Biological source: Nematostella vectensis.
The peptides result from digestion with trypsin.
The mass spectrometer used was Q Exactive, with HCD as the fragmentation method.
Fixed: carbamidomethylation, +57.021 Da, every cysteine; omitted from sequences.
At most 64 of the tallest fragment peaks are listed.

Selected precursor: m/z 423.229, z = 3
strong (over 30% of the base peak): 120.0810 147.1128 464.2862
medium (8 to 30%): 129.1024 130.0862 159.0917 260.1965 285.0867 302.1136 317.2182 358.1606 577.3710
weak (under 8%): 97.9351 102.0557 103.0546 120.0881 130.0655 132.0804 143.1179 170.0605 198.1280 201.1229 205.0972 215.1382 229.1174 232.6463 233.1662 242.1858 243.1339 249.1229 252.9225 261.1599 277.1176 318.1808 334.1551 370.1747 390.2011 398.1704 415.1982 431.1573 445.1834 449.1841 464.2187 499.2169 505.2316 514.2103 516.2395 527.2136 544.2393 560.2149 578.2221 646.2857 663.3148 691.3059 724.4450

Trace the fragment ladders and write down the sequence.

The neutral mass of the precursor (m/z 423.229, 3+) is 1266.665 Da.

The y-ion series, read from the C-terminus, with a start of 19.018 (water plus a proton):
y1 147.1128: +128.0950 = K
y2 260.1965: +113.0837 = L/I
y3 317.2182: +57.0217 = G
y4 464.2862: +147.0680 = F
y5 577.3710: +113.0848 = L/I
y6 724.4450: +147.0740 = F
MH+ exceeds the last y ion by 543.23, corresponding to a stretch of undetermined residues

b ions in order from the N-terminus, measured from a proton (1.007):
b2 302.1136: +301.1063 = possibly D + W
b3 415.1982: +113.0846 = L/I
b4 544.2393: +129.0411 = E
b5 691.3059: +147.0666 = F

Reading, N- to C-terminus: <301.1063>LEFLFGLK (unresolved stretches are given as masses). Read L as L or I.

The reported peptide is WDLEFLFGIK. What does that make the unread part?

- WD: calculated 301.106, observed 301.1063
The whole peptide comes to 1266.665 Da, against 1266.665 measured.

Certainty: secure, 99%
Peak assignments: {"immonium E": 102.0557, "immonium F": 120.0810, "y1-H2O": 129.1024, "y1-NH3": 130.0862, "y1": 147.1128, "immonium W": 159.0917, "internal DL-CO": 201.1229, "internal FG": 205.0972, "internal LE-CO": 215.1382, "internal DL": 229.1174, "y4++": 232.6463, "internal FL-CO": 233.1662, "y2-H2O": 242.1858, "internal LE": 243.1339, "internal EF-CO": 249.1229, "y2": 260.1965, "internal FL": 261.1599, "internal EF": 277.1176, "b2": 302.1136, "y3": 317.2182, "internal LFG": 318.1808, "internal DLE": 358.1606, "internal LEF": 390.2011, "b3": 415.1982, "y4": 464.2862, "internal DLEF": 505.2316, "b4": 544.2393, "y5": 577.3710, "a5": 663.3148, "b5": 691.3059, "y6": 724.4450}